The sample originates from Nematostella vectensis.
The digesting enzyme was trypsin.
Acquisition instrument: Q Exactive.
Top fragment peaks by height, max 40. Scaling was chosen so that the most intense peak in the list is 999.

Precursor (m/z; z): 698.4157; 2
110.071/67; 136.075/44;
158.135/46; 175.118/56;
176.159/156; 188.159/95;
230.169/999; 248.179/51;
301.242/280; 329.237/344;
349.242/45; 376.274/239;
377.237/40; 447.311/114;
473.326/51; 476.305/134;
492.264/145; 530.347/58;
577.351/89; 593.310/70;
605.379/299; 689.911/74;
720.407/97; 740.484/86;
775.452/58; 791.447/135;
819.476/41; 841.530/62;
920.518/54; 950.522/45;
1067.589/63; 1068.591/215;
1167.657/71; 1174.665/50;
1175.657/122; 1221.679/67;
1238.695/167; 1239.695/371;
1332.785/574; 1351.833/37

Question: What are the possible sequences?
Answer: (+229.16)-VFTVDGTAK(+229.16)
Estimated confidence: 99%

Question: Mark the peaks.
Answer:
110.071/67 unknown; 136.075/44 unknown;
158.135/46 unknown; 175.118/56 unknown;
176.159/156 unknown; 188.159/95 unknown;
230.169/999 whole tag; 248.179/51 unknown;
301.242/280 a1+; 329.237/344 b1+;
349.242/45 unknown; 376.274/239 y1+;
377.237/40 unknown; 447.311/114 y2+;
473.326/51 unknown; 476.305/134 b2+;
492.264/145 unknown; 530.347/58 y3-H2O+;
577.351/89 b3+; 593.310/70 unknown;
605.379/299 y4+; 689.911/74 unknown;
720.407/97 y5+; 740.484/86 unknown;
775.452/58 unknown; 791.447/135 b5+;
819.476/41 y6+; 841.530/62 unknown;
920.518/54 y7+; 950.522/45 unknown;
1067.589/63 y8+; 1068.591/215 unknown;
1167.657/71 unknown; 1174.665/50 unknown;
1175.657/122 unknown; 1221.679/67 unknown;
1238.695/167 unknown; 1239.695/371 unknown;
1332.785/574 unknown; 1351.833/37 unknown

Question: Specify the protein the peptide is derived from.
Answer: Calx-beta domain-containing protein (NEMVEDRAFT_v1g107201, A7S789), residues 488 to 496.